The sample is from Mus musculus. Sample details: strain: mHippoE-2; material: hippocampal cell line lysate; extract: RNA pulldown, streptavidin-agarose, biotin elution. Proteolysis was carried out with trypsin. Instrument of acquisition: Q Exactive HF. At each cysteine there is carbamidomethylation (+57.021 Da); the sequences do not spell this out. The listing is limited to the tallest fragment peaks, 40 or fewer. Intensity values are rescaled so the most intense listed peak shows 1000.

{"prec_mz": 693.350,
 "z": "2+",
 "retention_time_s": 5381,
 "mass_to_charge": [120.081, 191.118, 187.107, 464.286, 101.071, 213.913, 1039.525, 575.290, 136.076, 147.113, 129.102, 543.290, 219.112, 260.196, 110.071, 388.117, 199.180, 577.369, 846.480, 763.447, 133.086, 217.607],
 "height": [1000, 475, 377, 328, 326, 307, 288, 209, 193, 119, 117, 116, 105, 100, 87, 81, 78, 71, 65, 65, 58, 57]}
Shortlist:
* AFQEM(ox)WLGFLK	99%
Chemical formula: C67H96N14O16S; Theoretical neutral mass: 1384.6849 Da; Explained intensity: 71%; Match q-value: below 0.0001; From protein: Nucleolar complex protein 4 homolog (Noc4l, Q8BHY2); Species: Mus musculus; Order not shown by the fragments: A1-F2, E4-M5, G8-F9
Fragment matches: 101.071 (immonium Q), 120.081 (immonium F), 129.102 (y1-H2O+), 147.113 (y1+), 191.118 (a2+), 219.112 (b2+), 260.196 (y2+), 464.286 (y4+), 575.290 (y9-H2O++), 577.369 (y5+), 763.447 (y6+), 846.480 (y7-CH4SO+), 1039.525 (y8+)